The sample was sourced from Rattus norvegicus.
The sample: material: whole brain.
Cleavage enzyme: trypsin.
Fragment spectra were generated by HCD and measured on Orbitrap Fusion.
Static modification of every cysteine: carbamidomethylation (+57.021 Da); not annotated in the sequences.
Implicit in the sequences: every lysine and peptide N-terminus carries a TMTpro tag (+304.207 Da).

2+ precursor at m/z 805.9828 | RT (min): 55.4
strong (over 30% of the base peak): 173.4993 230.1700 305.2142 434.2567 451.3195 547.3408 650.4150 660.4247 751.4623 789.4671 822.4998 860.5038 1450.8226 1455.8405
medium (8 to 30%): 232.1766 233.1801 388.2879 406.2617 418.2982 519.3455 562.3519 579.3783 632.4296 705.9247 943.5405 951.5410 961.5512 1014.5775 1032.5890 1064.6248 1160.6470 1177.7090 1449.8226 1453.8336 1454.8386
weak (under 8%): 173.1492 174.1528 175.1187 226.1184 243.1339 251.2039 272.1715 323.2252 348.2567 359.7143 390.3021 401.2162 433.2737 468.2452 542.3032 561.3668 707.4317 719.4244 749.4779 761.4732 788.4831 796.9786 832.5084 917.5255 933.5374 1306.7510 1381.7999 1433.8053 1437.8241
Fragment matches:
451.3195: y(1) +K
579.3783: y(2) +Q
650.4150: y(3) +A
751.4623: y(4) +T
822.4998: y(5) +A
951.5410: y(6) +E
1064.6248: y(7) +L
1177.7090: y(8) +L
434.2567: b(1) +E
547.3408: b(2) +L
660.4247: b(3) +L
789.4671: b(4) +E
860.5038: b(5) +A
961.5512: b(6) +T
1032.5890: b(7) +A
1160.6470: b(8) +Q
561.3668: y(2)-18
562.3519: y(2)-17
933.5374: y(6)-18
943.5405: b(6)-18
1014.5775: b(7)-18
406.2617: a(1)
519.3455: a(2)
632.4296: a(3)
761.4732: a(4)
832.5084: a(5)
796.9786: prec-18^2
243.1339: int LE
305.2142: whole tag
Proposed sequence: ELLEATAQK
P(correct): 99%
Formula: C59[13C]14H125N13[15N]4O22 | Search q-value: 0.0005 | Species: Rattus norvegicus | Precursor neutral mass: 1609.951 Da | Order taken from the database: none